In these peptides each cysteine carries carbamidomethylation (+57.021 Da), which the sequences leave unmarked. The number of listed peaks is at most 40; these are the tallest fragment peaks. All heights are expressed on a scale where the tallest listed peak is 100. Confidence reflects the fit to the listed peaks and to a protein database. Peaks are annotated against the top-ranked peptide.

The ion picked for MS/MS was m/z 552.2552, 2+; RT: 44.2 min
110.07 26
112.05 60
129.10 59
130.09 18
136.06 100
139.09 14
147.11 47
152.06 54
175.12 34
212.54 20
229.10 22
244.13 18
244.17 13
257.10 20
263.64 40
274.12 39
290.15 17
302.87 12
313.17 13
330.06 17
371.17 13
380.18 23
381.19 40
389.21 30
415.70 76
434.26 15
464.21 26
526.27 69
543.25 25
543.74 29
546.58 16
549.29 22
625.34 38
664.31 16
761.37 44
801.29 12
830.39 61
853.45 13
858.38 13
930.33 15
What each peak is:
147.11,y1
434.26,y4
549.29,y5
664.31,y6
761.37,y7
381.19,y7++
830.39,y8
415.70,y8++
274.12,b2
129.10,y1-H2O
130.09,y1-NH3
543.25,prec-H2O++
543.74,prec-NH3++
Best match: CLS[Dehydrated]PDDSTVK
Estimated probability: 0.90
Modified residues: dehydration on S3
Error: -0.6 ppm
Intensity explained: 40%
Bond coverage: 6 of 9
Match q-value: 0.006
Species: Homo sapiens
Measured neutral mass: 1102.496 Da

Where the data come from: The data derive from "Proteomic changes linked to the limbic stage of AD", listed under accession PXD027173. The sample derives from Homo sapiens. Experimental condition: material: brain tissue, entorhinal cortex; clinical group: Alzheimer's disease (Braak stage III-IV); extract: Fe(III)-IMAC phosphopeptide enrichment. Proteins were cut into peptides with trypsin. The fragmentation method was HCD, and the measurements were made on Q Exactive HF.